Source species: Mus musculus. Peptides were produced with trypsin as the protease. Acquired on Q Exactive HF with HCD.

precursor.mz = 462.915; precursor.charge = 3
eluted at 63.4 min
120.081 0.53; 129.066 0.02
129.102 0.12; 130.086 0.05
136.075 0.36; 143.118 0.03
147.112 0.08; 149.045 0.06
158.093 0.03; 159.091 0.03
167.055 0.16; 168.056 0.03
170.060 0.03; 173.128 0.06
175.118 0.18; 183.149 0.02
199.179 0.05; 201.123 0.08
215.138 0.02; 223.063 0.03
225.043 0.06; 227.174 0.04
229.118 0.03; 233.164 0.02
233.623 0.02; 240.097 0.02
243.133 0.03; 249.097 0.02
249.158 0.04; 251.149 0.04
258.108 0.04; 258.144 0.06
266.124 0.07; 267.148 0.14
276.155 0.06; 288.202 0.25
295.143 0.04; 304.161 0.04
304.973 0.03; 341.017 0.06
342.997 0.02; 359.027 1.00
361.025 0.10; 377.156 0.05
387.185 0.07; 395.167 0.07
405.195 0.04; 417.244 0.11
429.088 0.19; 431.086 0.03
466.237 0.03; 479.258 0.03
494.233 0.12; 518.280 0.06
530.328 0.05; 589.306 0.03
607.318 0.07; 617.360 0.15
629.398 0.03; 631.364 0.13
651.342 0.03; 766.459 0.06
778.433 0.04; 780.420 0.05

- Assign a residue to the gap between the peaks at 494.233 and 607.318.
  Peak-to-peak difference 113.085; matches leucine or isoleucine (L/I), residue mass 113.084.

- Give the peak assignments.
  y1 175.118 | y2 304.161 | y3 417.244 | y4 530.328 | y5 617.360 | y6 780.420 | b2 266.124 | b3 395.167 | b4 494.233 | b5 607.318 | y1-NH3 158.093 | b2-NH3 249.097 | b3-H2O 377.156 | b5-H2O 589.306 | a4 466.237 | Imm-Y 136.075

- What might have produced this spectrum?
  HQEVLYSLLER
Certainty: high

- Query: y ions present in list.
  y1, y2, y3, y4, y5 and y6.

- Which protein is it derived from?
  MAU2 chromatid cohesion factor homolog (Mau2, Q9D2X5), residues 439 to 449.